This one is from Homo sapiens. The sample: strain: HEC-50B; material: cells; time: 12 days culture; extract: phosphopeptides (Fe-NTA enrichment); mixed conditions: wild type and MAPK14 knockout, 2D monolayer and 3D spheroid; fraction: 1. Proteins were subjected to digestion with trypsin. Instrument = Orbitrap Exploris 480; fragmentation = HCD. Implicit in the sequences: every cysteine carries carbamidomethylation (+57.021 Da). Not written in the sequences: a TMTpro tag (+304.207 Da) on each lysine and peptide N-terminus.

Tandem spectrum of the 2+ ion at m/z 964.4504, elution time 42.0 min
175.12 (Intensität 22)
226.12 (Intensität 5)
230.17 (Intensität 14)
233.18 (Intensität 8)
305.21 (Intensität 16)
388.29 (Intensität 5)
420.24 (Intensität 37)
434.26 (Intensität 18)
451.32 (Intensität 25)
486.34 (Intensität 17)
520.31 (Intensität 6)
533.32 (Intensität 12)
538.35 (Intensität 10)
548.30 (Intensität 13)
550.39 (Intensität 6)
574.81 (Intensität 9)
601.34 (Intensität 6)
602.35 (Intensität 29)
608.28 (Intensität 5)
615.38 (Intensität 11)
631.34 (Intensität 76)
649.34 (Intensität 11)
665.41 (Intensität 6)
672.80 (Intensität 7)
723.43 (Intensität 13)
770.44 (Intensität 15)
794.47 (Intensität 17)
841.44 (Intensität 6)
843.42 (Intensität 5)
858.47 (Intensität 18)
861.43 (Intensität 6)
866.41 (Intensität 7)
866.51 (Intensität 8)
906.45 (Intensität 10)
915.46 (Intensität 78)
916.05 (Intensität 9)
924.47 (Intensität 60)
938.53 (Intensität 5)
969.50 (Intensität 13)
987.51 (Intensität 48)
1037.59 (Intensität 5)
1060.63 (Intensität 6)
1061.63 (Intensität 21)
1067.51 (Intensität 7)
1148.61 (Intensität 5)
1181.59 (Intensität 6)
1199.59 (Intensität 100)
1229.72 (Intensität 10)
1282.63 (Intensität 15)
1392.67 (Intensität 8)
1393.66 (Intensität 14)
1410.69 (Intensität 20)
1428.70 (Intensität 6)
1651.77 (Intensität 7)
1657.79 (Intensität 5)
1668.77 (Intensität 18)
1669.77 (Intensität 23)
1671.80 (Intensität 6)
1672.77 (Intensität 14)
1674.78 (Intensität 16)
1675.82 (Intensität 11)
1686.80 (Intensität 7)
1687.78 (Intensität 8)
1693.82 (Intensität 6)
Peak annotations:
| m/z | ion |
|---|---|
| 175.12 | y1 +R |
| 486.34 | y4 +VIV |
| 615.38 | y5 +E |
| 858.47 | y7 +NE |
| 987.51 | y8 +E |
| 1199.59 | y10 +PD |
| 420.24 | b1 +D |
| 548.30 | b2 +Q |
| 841.44 | y7-NH3 |
| 969.50 | y8-H2O |
| 1181.59 | y10-H2O |
| 1282.63 | y11-H3PO4 |
| 1410.69 | y12-H3PO4 |
| 631.34 | b3-H3PO4 |
| 843.42 | b5-H3PO4 |
| 520.31 | a2 |
| 915.46 | precursor-H3PO4^2 |
| 305.21 | cleaved tag |
Best candidate: DQT(ph)PDENEEVIVR, high
Modified residues: phosphorylation on T3 | Molecular formula: C71[13C]7H128N19[15N]2O33P | Mass error: -1.8 ppm | Protein: Insulin-like growth factor 2 mRNA-binding protein 2 (IGF2BP2, Q9Y6M1) | Residues: 548-560 | Organism: Homo sapiens | Observed mass: 1926.886 Da | Order not shown by the fragments: P4-D5, N7-E8, V10-V12